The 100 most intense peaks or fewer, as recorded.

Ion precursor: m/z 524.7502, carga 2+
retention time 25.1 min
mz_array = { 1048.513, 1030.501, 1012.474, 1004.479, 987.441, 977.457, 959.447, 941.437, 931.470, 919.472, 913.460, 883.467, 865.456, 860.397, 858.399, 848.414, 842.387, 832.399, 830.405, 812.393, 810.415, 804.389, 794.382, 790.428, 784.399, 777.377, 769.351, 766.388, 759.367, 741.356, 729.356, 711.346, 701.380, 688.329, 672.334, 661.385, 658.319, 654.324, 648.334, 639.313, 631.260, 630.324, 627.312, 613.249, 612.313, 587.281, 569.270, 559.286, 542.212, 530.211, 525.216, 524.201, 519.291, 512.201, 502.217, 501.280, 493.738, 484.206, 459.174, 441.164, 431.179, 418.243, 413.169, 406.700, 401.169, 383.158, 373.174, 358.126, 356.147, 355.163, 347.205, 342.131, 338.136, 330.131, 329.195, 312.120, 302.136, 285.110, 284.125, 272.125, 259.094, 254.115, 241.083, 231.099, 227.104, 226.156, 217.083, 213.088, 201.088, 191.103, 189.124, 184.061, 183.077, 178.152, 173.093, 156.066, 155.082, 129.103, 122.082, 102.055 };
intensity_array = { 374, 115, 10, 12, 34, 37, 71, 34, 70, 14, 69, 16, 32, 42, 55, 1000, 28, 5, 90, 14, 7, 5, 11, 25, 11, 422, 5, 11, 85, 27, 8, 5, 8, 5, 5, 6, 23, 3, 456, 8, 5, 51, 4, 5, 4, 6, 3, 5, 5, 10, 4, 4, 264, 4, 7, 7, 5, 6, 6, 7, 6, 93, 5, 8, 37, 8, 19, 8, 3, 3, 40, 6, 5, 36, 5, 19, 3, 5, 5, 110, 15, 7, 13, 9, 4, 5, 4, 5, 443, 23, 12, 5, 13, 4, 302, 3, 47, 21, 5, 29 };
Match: AEAEETARTA (prob. 99%)
Modifications: none | Precursor mass error: +2.5 ppm | Bonds covered: 9 of 9 | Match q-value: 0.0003 | Protein match: Cell cycle and apoptosis regulator protein 2 (CCAR2, Q8N163) | Species: Homo sapiens | Observed mass: 1047.486 Da
Fragment ions: 102.055 = Imm-E; 173.093 = a2; 183.077 = b2-H2O; 191.103 = y2; 201.088 = b2; 213.088 = ET-H2O internal; 231.099 = ET internal; 241.083 = EE-H2O internal; 254.115 = b3-H2O; 259.094 = EE internal; 272.125 = b3; 284.125 = ETA-H2O internal; 302.136 = ETA internal; 312.120 = EAE-H2O internal; 329.195 = y3-H2O; 330.131 = EAE internal; 347.205 = y3; 373.174 = a4; 383.158 = b4-H2O; 401.169 = b4; 418.243 = y4; 431.179 = AEET internal; 459.174 = EAEE internal; 501.280 = y5-H2O; 502.217 = a5; 512.201 = b5-H2O; 519.291 = y5; 530.211 = b5; 613.249 = b6-H2O; 630.324 = y6-H2O; 631.260 = b6; 648.334 = y6; 759.367 = y7-H2O; 777.377 = y7; 830.405 = y8-H2O; 848.414 = y8; 858.399 = b8; 941.437 = b9-H2O; 959.447 = b9; 977.457 = y9

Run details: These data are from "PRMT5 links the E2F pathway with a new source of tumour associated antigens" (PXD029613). Taxon: Homo sapiens. The sample: strain: HCT116; material: colon cancer cells. The peptides were not produced by a protease digestion step. Instrument = Orbitrap Fusion Lumos.